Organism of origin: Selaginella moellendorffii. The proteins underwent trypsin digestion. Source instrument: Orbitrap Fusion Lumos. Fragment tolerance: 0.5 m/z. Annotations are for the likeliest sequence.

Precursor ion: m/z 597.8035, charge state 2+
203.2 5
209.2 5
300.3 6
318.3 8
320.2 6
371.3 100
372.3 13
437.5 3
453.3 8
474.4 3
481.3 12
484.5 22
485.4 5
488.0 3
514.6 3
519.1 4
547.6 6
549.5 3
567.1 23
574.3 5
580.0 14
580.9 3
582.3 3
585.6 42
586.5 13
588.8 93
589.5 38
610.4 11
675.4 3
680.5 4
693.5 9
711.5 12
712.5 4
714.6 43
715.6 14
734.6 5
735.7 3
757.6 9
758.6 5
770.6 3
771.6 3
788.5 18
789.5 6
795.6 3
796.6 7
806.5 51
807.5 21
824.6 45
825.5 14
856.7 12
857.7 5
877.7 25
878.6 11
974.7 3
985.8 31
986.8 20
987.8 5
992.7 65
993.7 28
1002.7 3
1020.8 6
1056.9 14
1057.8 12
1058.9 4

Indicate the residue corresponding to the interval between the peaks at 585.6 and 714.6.
The gap amounts to 129.0; the matching residue is glutamate (E) at residue mass 129.0.

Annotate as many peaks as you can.
y3 371.3, y4 484.5, y5 585.6, y6 714.6, y7 877.7, y8 992.7, y9(2+) 547.6, b2 203.2, b3 318.3, b4 481.3, b5 610.4, b6 711.5, b7 824.6, b9 1020.8, y8-H2O 974.7, b3-H2O 300.3, b6-H2O 693.5, b7-H2O 806.5, b9-H2O 1002.7, a7 796.6, prec-H2O(2+) 588.8, y3 13C 372.3, y4 13C 485.4, y5 13C 586.5, b6 13C 712.5, y6 13C 715.6, b7-H2O 13C 807.5, b7 13C 825.5, y7 13C 878.6, y8 13C 993.7

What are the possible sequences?
TTDYETIPVR [99%]